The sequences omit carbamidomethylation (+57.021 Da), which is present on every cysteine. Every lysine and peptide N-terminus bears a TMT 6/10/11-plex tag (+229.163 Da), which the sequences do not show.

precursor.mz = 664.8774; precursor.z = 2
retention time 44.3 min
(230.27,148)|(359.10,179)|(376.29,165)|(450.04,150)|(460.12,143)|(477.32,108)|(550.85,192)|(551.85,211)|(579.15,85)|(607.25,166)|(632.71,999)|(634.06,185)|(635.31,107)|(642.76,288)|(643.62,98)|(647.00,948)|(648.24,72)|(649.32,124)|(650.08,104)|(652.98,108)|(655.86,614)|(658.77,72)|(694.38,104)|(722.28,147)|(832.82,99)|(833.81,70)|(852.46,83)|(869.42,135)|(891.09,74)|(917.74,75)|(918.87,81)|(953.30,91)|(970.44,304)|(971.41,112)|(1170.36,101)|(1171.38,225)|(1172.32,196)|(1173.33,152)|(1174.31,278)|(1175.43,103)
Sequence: ETFSSATK
Assignment confidence: 0.99
Modifications: only the fixed ones | Chemical formula: C53[13C]8H99N11[15N]2O19 | Calculated monoisotopic mass: 1327.7389 Da | Share of listed intensity explained: 32% | Backbone bonds with an ion: 6 of 7 | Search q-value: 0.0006
Peak assignments:
b1 359.10
y1 376.29
b2 460.12
y2 477.32
a3 579.15
b3 607.25
y4 635.31
precursor-H2O^2 655.86
b4 694.38
y5 722.28
b6 or y6-NH3 852.46
y6 869.42
y7 970.44
y7 isotope 971.41

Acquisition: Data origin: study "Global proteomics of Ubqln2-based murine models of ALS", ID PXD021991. The study covers Homo sapiens and Mus musculus. Recorded for this sample: material: hippocampus; tmt channels: Ubqln2 knockout and wild type littermates mixed; method: TMT10-plex SPS-MS3, Orbitrap Fusion; fraction: 5. Proteins were digested with trypsin. The fragmentation method was CID. MS2 resolution: low (0.5 m/z tolerance).